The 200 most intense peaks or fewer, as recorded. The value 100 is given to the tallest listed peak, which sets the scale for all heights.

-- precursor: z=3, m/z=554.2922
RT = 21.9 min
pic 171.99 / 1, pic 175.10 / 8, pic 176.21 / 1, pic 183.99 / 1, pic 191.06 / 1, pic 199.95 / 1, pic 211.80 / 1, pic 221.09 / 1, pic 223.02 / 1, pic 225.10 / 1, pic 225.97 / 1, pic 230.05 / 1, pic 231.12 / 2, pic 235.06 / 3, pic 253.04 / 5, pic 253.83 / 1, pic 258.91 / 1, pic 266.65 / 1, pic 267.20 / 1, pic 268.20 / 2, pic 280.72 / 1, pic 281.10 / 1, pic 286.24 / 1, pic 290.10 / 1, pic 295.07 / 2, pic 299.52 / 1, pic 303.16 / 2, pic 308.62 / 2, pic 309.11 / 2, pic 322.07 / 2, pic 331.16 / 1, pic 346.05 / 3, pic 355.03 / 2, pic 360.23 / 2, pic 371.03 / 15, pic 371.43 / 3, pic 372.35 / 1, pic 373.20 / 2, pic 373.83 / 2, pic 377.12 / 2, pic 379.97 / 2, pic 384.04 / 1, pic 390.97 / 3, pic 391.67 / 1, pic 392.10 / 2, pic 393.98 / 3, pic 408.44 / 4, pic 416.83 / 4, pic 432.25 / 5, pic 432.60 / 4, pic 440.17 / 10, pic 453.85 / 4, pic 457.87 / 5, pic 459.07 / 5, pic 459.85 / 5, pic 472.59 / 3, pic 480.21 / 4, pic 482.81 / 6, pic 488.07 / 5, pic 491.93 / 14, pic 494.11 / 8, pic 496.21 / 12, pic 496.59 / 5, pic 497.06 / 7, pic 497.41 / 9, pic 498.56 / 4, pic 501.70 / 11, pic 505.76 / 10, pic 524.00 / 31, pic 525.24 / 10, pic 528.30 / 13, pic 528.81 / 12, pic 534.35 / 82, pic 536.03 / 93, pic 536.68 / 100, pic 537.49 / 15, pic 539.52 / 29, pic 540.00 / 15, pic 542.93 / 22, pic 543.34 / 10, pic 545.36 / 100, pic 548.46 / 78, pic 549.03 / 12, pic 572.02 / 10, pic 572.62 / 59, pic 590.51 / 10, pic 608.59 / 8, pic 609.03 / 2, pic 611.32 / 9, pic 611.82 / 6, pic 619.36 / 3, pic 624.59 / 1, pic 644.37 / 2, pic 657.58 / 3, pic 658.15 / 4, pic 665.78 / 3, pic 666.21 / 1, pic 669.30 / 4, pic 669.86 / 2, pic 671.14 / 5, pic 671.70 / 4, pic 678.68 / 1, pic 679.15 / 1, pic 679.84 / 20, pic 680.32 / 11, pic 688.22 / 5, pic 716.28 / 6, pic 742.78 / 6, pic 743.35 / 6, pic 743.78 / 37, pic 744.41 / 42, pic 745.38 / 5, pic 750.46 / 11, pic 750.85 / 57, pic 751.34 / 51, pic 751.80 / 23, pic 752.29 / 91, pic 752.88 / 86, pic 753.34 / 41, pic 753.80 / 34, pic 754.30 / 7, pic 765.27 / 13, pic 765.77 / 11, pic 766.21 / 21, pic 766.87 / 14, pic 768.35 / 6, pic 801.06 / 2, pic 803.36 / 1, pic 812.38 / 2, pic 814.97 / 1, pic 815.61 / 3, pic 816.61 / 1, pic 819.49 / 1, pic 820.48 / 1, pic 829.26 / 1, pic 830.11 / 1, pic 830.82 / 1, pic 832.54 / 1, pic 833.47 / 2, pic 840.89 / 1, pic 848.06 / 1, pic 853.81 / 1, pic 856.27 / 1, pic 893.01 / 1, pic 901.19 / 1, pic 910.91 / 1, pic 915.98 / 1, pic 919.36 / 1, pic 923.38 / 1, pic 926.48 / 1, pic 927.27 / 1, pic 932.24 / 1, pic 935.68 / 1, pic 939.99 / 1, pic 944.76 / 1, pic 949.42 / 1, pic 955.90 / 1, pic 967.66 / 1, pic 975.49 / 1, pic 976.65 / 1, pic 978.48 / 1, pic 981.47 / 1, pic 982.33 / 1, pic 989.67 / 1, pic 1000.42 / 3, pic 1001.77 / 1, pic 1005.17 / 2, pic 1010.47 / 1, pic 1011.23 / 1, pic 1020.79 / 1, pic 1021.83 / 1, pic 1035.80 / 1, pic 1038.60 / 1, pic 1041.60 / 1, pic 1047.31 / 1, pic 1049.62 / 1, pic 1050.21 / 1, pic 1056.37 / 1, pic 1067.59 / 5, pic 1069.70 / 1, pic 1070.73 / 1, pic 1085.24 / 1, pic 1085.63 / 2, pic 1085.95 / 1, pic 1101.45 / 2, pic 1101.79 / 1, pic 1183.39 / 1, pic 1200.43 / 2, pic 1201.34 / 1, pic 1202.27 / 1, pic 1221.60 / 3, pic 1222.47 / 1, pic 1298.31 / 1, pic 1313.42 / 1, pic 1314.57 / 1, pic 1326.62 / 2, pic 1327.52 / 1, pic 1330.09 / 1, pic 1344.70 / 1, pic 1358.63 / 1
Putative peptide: [TMTpro]-RVTGNC[Carbamidomethyl]TQHQR
Certainty: 0.90
Chemical formula: C60[13C]7H114N24[15N]2O21S | Monoisotopic mass: 1659.8548 Da | Precursor error: -0.0 ppm | Explained intensity: 12% | Bonds covered: 6 of 10 | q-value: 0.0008
Explained peaks: y1 (175.10) | y2 (303.16) | b5^2+ (416.83) | y3 (440.17) | y8-H2O^2+ (491.93) | b2-NH3 (543.34) | prec-H2O^3+ (548.46) | b8^2+ (611.32) | b3-NH3 (644.37) | y5 (669.30) | b9^2+ (679.84) | b10^2+ (743.78) | y8 (1000.42) | b8 (1221.60) | b8 13C (1222.47)

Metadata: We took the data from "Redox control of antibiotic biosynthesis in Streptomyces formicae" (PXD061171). Source organism: Streptomyces formicae. Conditions of this sample: material: whole-cell biomass; medium: SFM agar; time: 5 days growth. Proteolysis: trypsin. Spectra were acquired by CID fragmentation; the instrument was Orbitrap Eclipse. The fragment scans are low resolution (about ±0.5 m/z).